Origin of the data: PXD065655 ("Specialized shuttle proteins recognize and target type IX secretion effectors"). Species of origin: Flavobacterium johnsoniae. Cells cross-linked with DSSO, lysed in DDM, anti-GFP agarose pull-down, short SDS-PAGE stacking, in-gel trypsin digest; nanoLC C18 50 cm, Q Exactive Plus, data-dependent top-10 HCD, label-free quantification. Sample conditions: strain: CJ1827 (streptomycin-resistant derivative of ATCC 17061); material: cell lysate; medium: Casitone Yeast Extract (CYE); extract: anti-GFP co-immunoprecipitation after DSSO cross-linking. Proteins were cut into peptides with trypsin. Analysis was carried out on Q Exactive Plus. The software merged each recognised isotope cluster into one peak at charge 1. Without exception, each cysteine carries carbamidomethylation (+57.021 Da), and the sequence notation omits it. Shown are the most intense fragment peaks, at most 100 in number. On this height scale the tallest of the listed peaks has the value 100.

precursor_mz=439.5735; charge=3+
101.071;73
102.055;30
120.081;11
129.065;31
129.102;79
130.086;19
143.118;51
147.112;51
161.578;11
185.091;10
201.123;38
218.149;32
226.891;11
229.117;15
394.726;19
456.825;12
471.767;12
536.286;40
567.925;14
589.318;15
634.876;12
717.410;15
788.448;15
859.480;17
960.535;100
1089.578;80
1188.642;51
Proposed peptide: GAVETAAKEEIAK (99%)
Calculated mass: 1315.6983 Da
Error: +0.2 ppm
Source protein: Zinc protease (SAMN05444388_1068, A0A1M5PRW3)
Order taken from the database: G1-A2, E9-I11
Peak identities: 147.112 (y1); 218.149 (y2); 589.318 (y5); 717.410 (y6); 788.448 (y7); 394.726 (y7++); 859.480 (y8); 960.535 (y9); 1089.578 (y10); 1188.642 (y11); 129.065 (b2); 129.102 (y1-H2O); 130.086 (y1-NH3); 201.123 (y2-NH3); 471.767 (y9-H2O++); 536.286 (y10-H2O++); 101.071 (a2); 229.117 (internal VE); 102.055 (Imm-E)